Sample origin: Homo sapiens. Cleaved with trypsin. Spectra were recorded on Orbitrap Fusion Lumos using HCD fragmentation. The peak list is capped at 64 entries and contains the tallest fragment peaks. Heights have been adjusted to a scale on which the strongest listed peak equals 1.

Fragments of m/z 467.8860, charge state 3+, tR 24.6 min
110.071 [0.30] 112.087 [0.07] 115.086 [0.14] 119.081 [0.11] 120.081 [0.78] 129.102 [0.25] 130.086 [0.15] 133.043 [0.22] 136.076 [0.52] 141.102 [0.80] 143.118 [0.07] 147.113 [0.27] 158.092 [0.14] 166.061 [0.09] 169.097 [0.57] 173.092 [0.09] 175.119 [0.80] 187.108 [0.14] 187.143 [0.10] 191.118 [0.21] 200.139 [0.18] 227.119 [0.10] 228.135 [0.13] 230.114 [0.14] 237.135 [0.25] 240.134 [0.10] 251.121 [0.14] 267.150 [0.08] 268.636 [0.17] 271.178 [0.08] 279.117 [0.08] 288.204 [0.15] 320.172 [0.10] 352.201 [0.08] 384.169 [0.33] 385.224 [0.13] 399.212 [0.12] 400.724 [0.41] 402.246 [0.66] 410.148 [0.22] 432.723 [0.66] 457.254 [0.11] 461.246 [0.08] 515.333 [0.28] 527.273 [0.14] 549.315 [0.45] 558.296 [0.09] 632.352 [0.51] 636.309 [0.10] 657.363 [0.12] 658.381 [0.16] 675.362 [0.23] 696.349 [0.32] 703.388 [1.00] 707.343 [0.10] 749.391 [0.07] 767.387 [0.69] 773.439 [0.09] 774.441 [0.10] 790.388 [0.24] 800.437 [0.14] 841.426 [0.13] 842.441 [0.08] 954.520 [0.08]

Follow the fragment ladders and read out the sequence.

The precursor at m/z 467.8860 with charge 3+ has a neutral mass of 1400.636 Da.

y series from the C-terminal end, starting value H2O + H+ (19.018):
y1 175.119: +156.101 = R
y2 288.204: +113.085 = L/I
y3 402.246: +114.042 = N
y4 515.333: +113.087 = L/I
y5 675.362: +160.029 = C(+57.02)
y6 790.388: +115.026 = D
From the last y ion to the whole peptide (MH+): 611.26 = a gap, not read here

The b ions, taken from the N-terminus, build up from a proton (1.007):
b2 237.135: +236.128 = a gap consistent with H + V
b3 384.169: +147.034 = M(+15.99)

b 384.169 plus y 790.388 differs from the neutral mass plus two protons by 228.09 = a gap consistent with D + L/I, or E + V, or M + P, or N + N

Together the steps give {236.128}M(+15.99){228.09}DC(+57.02)LNLR, with each open stretch written as its mass. L stands for leucine or isoleucine, which have the same mass.

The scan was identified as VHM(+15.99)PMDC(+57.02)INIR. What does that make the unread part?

- VH: calculated 236.127, observed 236.128
- PM: calculated 228.093, observed 228.09
Whole peptide: calculated 1400.636 Da, measured 1400.636.

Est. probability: 0.95
Annotated peaks: 110.071 = imm. H, 112.087 = imm. R-NH3, 133.043 = imm. C(cam), 158.092 = y1-NH3+, 175.119 = y1+, 237.135 = b2+, 271.178 = y2-NH3+, 288.204 = y2+, 320.172 = b3-CH4SO+, 384.169 = b3+, 402.246 = y3+, 515.333 = y4+, 675.362 = y5+, 790.388 = y6+
Apparently also in the isolation window: APAM(+15.99)FNIR (2+, m/z 468.24): 169.097 = b2+, 240.134 = b3+, 549.315 = y4+, 696.349 = y5+, 767.387 = y6+